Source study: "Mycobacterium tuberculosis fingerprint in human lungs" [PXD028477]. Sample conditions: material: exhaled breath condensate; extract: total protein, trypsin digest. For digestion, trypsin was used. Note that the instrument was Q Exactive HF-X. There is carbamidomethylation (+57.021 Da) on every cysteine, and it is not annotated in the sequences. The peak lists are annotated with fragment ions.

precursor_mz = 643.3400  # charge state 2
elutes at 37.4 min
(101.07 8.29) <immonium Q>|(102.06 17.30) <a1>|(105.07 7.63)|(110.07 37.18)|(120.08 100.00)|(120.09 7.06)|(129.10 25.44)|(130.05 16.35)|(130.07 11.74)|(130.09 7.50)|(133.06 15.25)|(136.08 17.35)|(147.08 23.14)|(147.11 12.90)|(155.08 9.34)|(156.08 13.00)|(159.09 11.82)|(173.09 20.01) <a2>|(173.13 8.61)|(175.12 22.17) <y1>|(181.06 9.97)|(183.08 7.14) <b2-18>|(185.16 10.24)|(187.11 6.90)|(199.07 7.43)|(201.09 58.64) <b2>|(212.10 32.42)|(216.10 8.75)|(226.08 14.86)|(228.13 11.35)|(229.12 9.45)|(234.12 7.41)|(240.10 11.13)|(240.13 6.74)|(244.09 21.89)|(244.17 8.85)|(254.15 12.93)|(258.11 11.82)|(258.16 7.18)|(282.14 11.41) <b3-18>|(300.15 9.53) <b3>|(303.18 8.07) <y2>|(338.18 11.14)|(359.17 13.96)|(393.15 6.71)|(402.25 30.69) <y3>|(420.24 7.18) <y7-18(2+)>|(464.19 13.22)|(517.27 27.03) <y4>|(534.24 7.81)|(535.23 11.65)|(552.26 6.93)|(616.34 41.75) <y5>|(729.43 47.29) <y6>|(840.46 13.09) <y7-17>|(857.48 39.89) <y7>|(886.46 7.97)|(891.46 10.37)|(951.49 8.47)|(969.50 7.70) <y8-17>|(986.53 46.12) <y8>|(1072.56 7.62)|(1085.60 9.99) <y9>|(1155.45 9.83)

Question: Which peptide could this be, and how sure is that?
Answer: EAVEQLVDVQR
How sure: near certain, 99%